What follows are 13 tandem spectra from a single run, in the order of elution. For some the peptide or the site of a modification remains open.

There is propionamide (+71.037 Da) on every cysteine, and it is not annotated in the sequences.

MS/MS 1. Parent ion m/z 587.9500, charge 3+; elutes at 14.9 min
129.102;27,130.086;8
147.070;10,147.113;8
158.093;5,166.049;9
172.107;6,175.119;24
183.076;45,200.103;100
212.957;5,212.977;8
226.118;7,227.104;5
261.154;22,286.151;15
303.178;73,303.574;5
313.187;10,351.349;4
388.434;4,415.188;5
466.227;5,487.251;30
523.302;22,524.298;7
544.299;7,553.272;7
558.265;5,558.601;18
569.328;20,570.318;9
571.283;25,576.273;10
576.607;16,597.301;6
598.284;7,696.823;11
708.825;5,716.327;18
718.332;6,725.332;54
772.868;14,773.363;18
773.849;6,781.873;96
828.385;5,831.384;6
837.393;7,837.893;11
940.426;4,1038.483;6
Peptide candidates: {"AQLGGPEAGKSEQPENK plus a sodium ion in place of a proton (+21.982 Da), site not determined": "40%"}
Assignments: y1 +K (147.113), y2 +N (261.154), y4 +PE (487.251), y7 +SEQ (831.384), y13++ (696.823), y14++ +G (725.332), y15++ +L (781.873), b2 +AQ (200.103), b3 +L (313.187), y1-H2O (129.102), y1-NH3 (130.086), y5-H2O (597.301), y5-NH3 (598.284), y14-H2O++ (716.327), y15-H2O++ (772.868), y15-NH3++ (773.363), y16-NH3++ (837.393), b2-NH3 (183.076), a2 (172.107), internal QP (226.118), internal PE (227.104), y16-NH3++ iso1 (837.893)

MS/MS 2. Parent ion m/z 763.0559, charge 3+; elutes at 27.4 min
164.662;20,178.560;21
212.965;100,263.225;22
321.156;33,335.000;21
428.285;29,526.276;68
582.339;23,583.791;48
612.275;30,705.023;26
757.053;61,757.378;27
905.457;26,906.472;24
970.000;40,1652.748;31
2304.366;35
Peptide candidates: {"RPLGQMRPDDSKPPVYGACK picked at isotope +1": "90%"}
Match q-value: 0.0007
Assignments: y2 +CK (321.156), y5 +YGA (612.275), y8 +PPV (905.457), b9++ (526.276), b10++ +D (583.791), precursor-NH3+++ (757.053)

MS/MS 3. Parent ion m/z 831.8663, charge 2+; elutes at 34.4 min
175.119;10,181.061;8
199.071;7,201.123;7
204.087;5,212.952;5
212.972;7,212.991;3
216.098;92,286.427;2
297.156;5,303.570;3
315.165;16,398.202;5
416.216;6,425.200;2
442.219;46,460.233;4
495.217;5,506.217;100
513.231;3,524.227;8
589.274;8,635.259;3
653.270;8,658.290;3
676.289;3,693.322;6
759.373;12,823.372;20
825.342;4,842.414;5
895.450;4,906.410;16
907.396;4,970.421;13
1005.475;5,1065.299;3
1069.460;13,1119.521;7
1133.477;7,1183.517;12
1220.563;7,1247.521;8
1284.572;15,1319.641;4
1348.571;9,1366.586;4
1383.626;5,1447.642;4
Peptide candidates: {"SQVTNYM(ox)GIEW(diox)MR": "45%", "SQVTNYM(ox)GIEWM(diox)R": "45%"}
The site of the modification is ambiguous.
Assignments under the best match: y1 +R (175.119), y3 +W(diox)M (524.227), y4 +E (653.270), y6 +GI (823.372), y7 +M(ox) (970.421), y8 +Y (1133.477), y9 +N (1247.521), y10 +T (1348.571), y11 +V (1447.642), b2 +SQ (216.098), b3 +V (315.165), b4 +T (416.216), b6 +NY (693.322), y3-H2O (506.217), y4-H2O (635.259), y7-CH4SO (906.410), y9-CH4SO (1183.517), y10-CH4SO (1284.572), b2-NH3 (199.071), b3-H2O (297.156), b4-H2O (398.202), b5-NH3 (513.231), b6-NH3 (676.289), internal VT (201.123)

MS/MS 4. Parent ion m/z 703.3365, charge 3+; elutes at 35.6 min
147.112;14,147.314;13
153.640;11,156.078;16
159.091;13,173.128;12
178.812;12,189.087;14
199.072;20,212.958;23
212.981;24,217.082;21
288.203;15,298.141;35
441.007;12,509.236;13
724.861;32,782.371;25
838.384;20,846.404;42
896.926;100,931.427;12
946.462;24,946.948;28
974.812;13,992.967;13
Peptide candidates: {"DTVTQDNGIRPSSLDQM(diox)AK": "35%"}
Assignments: y1 +K (147.112), y4 +QM(diox)A (509.236), y13++ (724.861), y14++ +D (782.371), y15++ +Q (846.404), y16++ +T (896.926), y17++ +V (946.462), b2 +DT (217.082), b2-H2O (199.072), b3-H2O (298.141), a2 (189.087)

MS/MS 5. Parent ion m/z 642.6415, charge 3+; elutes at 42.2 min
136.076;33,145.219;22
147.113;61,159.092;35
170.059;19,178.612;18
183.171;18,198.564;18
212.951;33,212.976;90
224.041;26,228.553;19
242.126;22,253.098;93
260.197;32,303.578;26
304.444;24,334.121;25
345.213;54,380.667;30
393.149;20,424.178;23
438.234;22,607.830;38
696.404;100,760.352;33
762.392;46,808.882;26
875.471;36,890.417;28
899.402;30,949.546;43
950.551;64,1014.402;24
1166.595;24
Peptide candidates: {"KYDTDHSGFIE(me)TEELK": "30%", "KYDTDHSGFIETE(me)ELK": "30%", "KYDTDHSGFIETEE(me)LK": "30%"}
The site of the modification is ambiguous.
Source protein: Calbindin (CALB1, P04467)
Position in protein: 109-124
Protein's organism: Bos taurus
Assignments under the best match: y1 +K (147.113), y2 +L (260.197), y6 (762.392), y7 +I (875.471), y7++ (438.234), y10 +SGF (1166.595), y13++ +TDH (760.352), y15++ +YD (899.402), b6++ (380.667), b7++ +S (424.178), b15++ (890.417), y14-H2O++ (808.882), imm(Y) (136.076)

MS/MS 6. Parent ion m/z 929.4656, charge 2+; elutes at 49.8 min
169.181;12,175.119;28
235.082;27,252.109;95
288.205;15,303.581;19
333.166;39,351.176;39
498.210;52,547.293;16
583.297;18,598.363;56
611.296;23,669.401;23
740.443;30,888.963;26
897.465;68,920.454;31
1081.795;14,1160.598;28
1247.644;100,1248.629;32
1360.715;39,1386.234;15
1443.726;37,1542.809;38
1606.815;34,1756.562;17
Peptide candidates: {"HNVM(ox)ISTEW(kyn)AAPNVLR": "85%"}
Error: -2.0 ppm
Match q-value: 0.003
Source protein: Methanethiol oxidase (SELENBP1, Q2KJ32)
Position in protein: 196-211
Protein's organism: Bos taurus
Assignments: y1 +R (175.119), y2 +L (288.205), y5 +PNV (598.363), y6 +A (669.401), y7 +A (740.443), y10 +TEW(kyn) (1160.598), y11 +S (1247.644), y12 +I (1360.715), y14 +VM(ox) (1606.815), b2 +HN (252.109), b3 +V (351.176), b4 +M(ox) (498.210), b5 +I (611.296), b2-NH3 (235.082), b3-H2O (333.166), b5-CH4SO (547.293), a5 (583.297), precursor-CH4SO++ (897.465), precursor-H2O++ (920.454)

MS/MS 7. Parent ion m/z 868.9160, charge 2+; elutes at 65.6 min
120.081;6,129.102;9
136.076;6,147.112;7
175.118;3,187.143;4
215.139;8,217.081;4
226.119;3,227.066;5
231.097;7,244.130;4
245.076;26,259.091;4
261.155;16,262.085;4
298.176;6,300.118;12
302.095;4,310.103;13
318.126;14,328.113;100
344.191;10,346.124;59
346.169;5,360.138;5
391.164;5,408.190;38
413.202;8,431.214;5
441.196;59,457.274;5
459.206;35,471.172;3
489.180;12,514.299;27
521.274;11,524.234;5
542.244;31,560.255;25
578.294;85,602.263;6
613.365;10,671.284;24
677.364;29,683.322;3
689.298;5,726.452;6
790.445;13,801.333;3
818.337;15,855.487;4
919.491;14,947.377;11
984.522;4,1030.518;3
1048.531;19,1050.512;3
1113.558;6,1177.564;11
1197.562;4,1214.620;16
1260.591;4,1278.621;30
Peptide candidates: {"(fo)-SETITEEELVGLM(ox)NK": "90%"}
Error: -0.7 ppm
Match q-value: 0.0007
Assignments: y1 +K (147.112), y2 +N (261.155), y3 +M(ox) (408.190), y4 +L (521.274), y5 +G (578.294), y6 +V (677.364), y7 +L (790.445), y8 +E (919.491), y9 +E (1048.531), y10 +E (1177.564), y11 +T (1278.621), b2 +(fo)-SE (245.076), b3 +T (346.124), b4 +I (459.206), b5 +T (560.255), b6 +E (689.298), b7 +E (818.337), b8 +E (947.377), y1-H2O (129.102), y2-NH3 (244.130), y3-CH4SO (344.191), y3-NH3 (391.164), y4-CH4SO (457.274), y5-CH4SO (514.299), y6-CH4SO (613.365), y7-CH4SO (726.452), y8-CH4SO (855.487), y9-H2O (1030.518), y11-CH4SO (1214.620), b2-H2O (227.066), b3-H2O (328.113), b4-H2O (441.196), b5-H2O (542.244), b6-H2O (671.284), a2 (217.081), a3 (318.126), a4 (431.214), internal TI-CO (187.143), internal TI (215.139), internal ET (231.097), internal EE (259.091), internal M(ox)N (262.085), internal TEE (360.138), internal TEEE (489.180)

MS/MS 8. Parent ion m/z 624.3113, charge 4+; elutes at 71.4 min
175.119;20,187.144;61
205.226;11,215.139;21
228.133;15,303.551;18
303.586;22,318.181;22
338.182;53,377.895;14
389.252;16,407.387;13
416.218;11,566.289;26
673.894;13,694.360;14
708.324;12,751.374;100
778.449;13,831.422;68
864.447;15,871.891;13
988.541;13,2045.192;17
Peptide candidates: {"TLTSFERDAM(ox)FSNLIGQLDYR picked at isotope +1": "90%"}
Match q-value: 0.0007
Assignments: y1 +R (175.119), y2 +Y (338.182), y4 +LD (566.289), y6 +GQ (751.374), b2 +TL (215.139), a2 (187.144), internal NL (228.133)

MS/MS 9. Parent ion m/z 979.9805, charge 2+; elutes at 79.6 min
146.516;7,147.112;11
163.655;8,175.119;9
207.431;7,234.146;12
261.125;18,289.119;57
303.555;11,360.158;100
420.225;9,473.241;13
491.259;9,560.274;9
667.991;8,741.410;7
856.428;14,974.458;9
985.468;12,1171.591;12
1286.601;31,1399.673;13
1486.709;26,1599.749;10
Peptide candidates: {"(fo)-M(ox)IALSIDSVEDHLAWSK": "85%"}
Error: +0.5 ppm
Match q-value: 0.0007
Assignments: y1 +K (147.112), y2 +S (234.146), y3 +W (420.225), y4 +A (491.259), y6 +HL (741.410), y7 +D (856.428), y8 +E (985.468), y11 +DSV (1286.601), y12 +I (1399.673), y13 +S (1486.709), b2 +(fo)-M(ox)I (289.119), b3 +A (360.158), b4 +L (473.241), b5 +S (560.274), a2 (261.125)

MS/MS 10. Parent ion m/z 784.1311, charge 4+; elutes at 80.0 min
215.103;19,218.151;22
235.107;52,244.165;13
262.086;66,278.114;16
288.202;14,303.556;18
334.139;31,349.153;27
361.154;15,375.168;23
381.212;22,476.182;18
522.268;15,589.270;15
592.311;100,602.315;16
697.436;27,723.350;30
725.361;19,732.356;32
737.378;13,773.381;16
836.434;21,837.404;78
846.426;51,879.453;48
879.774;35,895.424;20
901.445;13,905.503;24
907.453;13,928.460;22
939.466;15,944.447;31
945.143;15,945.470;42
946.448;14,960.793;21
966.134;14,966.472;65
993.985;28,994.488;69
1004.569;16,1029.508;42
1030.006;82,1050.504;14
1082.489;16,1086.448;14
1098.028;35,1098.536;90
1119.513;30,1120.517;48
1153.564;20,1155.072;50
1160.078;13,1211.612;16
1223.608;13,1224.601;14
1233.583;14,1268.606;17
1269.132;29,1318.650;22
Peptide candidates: {"AYNM(ox)VDIIHAVVDEREFFEIMPNYAK picked at isotope +3": "90%", "AYN(deam)M(ox)VDIIHAVVDEREFFEIMPNYAK picked at isotope +2": "5%"}
The 1 Da shift has two readings: isotope or deamidation.
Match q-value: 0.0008
Source protein: Propionyl-CoA carboxylase beta chain, mitochondrial (PCCB, Q2TBR0)
Position in protein: 313-338
Protein's organism: Bos taurus
Assignments under the best match: y2 +AK (218.151), y3 +Y (381.212), y5 +PN (592.311), y6 +M (723.350), y7 +I (836.434), y13++ (837.404), y15++ +VD (944.447), y16++ +V (993.985), y17++ +A (1029.508), y18++ +H (1098.028), y18+++ (732.356), y21++ +DII (1268.606), y24+++ +NM(ox)V (966.134), b2 +AY (235.107), b3 +N (349.153), b22++ (1318.650), internal NM(ox)V (361.154), internal PNY (375.168), internal NM(ox)VD (476.182), y24+++ iso1 (966.472), y16++ iso1 (994.488), y17++ iso1 (1030.006), y18++ iso1 (1098.536)

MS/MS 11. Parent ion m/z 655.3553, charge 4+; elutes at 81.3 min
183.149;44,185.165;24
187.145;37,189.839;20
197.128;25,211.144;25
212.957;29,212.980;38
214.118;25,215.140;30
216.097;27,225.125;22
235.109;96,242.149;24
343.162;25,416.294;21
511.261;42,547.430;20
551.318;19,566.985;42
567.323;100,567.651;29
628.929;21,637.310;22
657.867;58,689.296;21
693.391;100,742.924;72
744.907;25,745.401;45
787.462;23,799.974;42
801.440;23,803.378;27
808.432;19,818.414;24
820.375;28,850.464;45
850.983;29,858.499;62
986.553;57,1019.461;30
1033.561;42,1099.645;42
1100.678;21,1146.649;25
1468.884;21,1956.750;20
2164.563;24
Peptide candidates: {"LTAEFEEAQLVASQLQAELEKLR picked at isotope +2": "99%"}
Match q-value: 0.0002
Source protein: Ribosome binding protein 1 (RRBP1, F1MDC1)
Position in protein: 1453-1475
Protein's organism: Bos taurus
Assignments: y3 +KLR (416.294), y6 +ELE (787.462), y7 +A (858.499), y8 +Q (986.553), y9 +L (1099.645), y11++ +SQ (657.867), y12++ +A (693.391), y13++ +V (742.924), b2 +LT (215.140), b7 (820.375), b9 +AQ (1019.461), b2-H2O (197.128), a2 (187.145)

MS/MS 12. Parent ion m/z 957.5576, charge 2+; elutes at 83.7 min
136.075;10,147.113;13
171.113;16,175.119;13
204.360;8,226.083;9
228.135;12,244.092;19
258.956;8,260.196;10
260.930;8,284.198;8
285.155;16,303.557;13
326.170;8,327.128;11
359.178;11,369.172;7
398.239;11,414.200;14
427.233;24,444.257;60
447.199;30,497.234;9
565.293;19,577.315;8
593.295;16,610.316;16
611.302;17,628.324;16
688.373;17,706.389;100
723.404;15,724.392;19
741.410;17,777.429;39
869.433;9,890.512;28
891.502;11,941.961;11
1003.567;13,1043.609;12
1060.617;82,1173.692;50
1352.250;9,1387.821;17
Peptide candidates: {"IGLNETLLGIIAPFW(ox)LK": "70%"}
Assignments: y1 +K (147.113), y2 +L (260.196), y5 +PFW(ox) (706.389), y6 +A (777.429), y7 +I (890.512), y9 +GI (1060.617), y10 +L (1173.692), y12 +TL (1387.821), b2 +IG (171.113), b3 +L (284.198), b4 +N (398.239), b6 +ET (628.324), b7 +L (741.410), y3-H2O (444.257), b6-H2O (610.316), b6-NH3 (611.302), b7-H2O (723.404), b7-NH3 (724.392), internal NE-H2O (226.083), internal LN (228.135), internal NE (244.092), internal GLN (285.155), internal GLNE (414.200), internal PFW(ox) (447.199)

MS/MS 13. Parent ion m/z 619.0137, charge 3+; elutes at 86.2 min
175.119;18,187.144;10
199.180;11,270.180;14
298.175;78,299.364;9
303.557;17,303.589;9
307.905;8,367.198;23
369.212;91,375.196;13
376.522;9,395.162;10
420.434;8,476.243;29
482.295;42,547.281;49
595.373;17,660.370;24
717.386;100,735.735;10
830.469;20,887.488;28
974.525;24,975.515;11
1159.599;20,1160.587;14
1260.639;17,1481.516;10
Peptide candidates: {"(fo)-GLVALITGGASGLGLATAER": "90%"}
Error: -1.0 ppm
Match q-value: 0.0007
Source protein: 3-hydroxyacyl-CoA dehydrogenase type-2 (HSD17B10, O02691)
Position in protein: 10-29
Protein's organism: Bos taurus
Assignments: y1 +R (175.119), y3 +AE (375.196), y4 +T (476.243), y5 +A (547.281), y6 +L (660.370), y7 +G (717.386), y8 +L (830.469), y9 +G (887.488), y10 +S (974.525), y13 +GGA (1159.599), y14 +T (1260.639), b3 +(fo)-GLV (298.175), b4 +A (369.212), b5 +L (482.295), b6 +I (595.373), a3 (270.180)

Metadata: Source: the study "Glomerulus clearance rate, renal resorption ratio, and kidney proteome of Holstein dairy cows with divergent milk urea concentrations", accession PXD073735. The sample comes from Bos taurus. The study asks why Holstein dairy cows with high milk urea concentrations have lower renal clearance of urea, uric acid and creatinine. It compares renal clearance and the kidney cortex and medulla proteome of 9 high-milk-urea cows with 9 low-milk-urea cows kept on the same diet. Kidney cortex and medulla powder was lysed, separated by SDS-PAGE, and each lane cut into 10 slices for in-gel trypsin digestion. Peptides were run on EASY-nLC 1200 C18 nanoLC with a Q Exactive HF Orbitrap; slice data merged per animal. Sample details: strain: German Holstein; material: kidney cortex and medulla; medium: total mixed ration, 15% crude protein. Proteolytic enzyme: trypsin. Source instrument: Q Exactive HF.